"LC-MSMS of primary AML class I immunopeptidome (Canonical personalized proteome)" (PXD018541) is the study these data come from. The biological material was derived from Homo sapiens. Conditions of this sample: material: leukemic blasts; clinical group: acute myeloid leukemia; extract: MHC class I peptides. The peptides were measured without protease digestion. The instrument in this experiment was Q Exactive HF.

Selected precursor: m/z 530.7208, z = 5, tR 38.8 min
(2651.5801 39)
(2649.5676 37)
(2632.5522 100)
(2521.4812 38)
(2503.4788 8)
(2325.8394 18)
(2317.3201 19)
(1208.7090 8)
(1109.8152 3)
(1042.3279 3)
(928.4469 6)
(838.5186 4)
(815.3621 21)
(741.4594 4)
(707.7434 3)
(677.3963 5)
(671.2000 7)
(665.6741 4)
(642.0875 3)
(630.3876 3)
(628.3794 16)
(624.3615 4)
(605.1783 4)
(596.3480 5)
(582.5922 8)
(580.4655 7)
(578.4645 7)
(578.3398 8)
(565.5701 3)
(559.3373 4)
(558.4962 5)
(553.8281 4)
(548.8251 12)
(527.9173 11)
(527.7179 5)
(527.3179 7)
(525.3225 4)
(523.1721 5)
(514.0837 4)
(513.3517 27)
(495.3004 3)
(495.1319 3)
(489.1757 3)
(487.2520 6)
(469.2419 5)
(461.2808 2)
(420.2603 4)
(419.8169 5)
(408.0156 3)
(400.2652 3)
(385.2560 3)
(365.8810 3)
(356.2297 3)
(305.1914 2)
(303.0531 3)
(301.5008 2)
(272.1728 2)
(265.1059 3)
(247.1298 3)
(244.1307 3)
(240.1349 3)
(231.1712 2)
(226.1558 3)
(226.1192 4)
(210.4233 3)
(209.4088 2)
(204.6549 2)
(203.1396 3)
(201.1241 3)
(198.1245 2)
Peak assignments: 400.2652 (y3 +RPK), 513.3517 (y4 +L), 628.3794 (y5 +D), 741.4594 (y6 +L), 838.5186 (y7 +P), 2521.4812 (y20), 2503.4788 (b20), 226.1558 (y2-H2O), 240.1349 (b2-H2O), 527.3179 (precursor-NH3^5), 2649.5676 (precursor)
ID: KENLRKFYKGKKYKPLDLRPK
Estimated probability: 90%
Chemical formula: C124H205N35O29; Theoretical neutral mass: 2648.5642 Da; Precursor mass error: +1.3 ppm; Intensity explained: 26%; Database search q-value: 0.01; Source protein: Large ribosomal subunit protein uL29 (RPL35, P42766); Location: 66-86; Species: Homo sapiens